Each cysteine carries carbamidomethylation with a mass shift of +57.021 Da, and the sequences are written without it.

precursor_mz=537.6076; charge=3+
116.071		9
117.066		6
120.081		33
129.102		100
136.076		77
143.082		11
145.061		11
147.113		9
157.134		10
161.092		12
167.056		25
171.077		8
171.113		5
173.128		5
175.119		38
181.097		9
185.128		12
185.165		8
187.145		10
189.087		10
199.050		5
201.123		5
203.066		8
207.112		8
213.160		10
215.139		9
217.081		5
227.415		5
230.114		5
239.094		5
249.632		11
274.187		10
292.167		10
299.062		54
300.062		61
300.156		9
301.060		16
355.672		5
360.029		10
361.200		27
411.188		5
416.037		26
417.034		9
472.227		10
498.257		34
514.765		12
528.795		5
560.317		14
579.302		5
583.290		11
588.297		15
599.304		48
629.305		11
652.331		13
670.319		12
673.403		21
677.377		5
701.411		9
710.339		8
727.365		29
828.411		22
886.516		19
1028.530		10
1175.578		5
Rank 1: GSYKFSLTQTHWR [99%]
Mods: none | Mass error: +0.5 ppm | Intensity explained: 45% | Protein: Molybdopterin oxidoreductase, iron-sulfur binding subunit (MXAN_6079, Q1CZF9) | Protein positions: 750-762
Explained peaks: 175.119 -> y(1), 361.200 -> y(2), 498.257 -> y(3), 249.632 -> y(3)++, 599.304 -> y(4), 300.156 -> y(4)++, 727.365 -> y(5), 828.411 -> y(6), 1028.530 -> y(8), 514.765 -> y(8)++, 1175.578 -> y(9), 588.297 -> y(9)++, 145.061 -> b(2), 583.290 -> b(5), 670.319 -> b(6), 710.339 -> y(5)-NH3, 355.672 -> y(5)-NH3++, 579.302 -> y(9)-H2O++, 117.066 -> a(2), 173.128 -> int. SL-CO, 187.145 -> int. LT-CO, 201.123 -> int. SL, 215.139 -> int. LT, 230.114 -> int. TQ, 292.167 -> int. YK, 120.081 -> F immonium, 136.076 -> Y immonium

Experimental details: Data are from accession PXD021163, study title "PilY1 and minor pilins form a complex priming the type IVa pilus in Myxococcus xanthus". Source organism: Myxococcus xanthus DK 1622. Recorded for this sample: strain: DK1622 derivative. Proteins were proteolysed with trypsin. Run on Q Exactive.